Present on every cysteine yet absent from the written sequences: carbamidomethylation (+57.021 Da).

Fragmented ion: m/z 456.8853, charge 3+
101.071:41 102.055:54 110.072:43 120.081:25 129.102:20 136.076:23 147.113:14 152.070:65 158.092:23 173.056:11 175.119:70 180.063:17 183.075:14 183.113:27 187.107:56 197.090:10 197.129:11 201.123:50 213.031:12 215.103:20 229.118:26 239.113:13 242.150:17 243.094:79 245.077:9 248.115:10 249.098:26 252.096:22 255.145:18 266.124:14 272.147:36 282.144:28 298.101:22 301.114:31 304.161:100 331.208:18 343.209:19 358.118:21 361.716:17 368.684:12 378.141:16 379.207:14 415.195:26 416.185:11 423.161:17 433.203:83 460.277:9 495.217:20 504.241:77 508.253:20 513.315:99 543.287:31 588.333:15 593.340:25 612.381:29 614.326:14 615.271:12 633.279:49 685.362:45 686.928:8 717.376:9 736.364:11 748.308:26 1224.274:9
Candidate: LQHELDEAEER [0.50] / IQHELDEAEER [0.50]
Leucine and isoleucine cannot be told apart here.
Fragment ions (best match): y2 = 304.161, y3 = 433.203, y4 = 504.241, y1 = 175.119, Imm-E = 102.055, y5 = 633.279, Imm-H = 110.072, Imm-Q = 101.071, y3-H2O = 415.195, y6 = 748.308, y1-NH3 = 158.092, internal HELD = 495.217, b4 = 508.253, b2 = 242.150, b3 = 379.207, b6++ = 368.684, y5-H2O = 615.271, b6 = 736.364

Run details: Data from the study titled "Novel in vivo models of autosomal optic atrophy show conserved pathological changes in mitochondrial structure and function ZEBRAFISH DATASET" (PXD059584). Taxon: Danio rerio. Recorded for this sample: material: larval heads. The proteins had been digested by trypsin. Mass spectrometer used: Q Exactive. These are deconvoluted peaks, so an ion of higher charge, the precursor included, can appear at its 1+ m/z.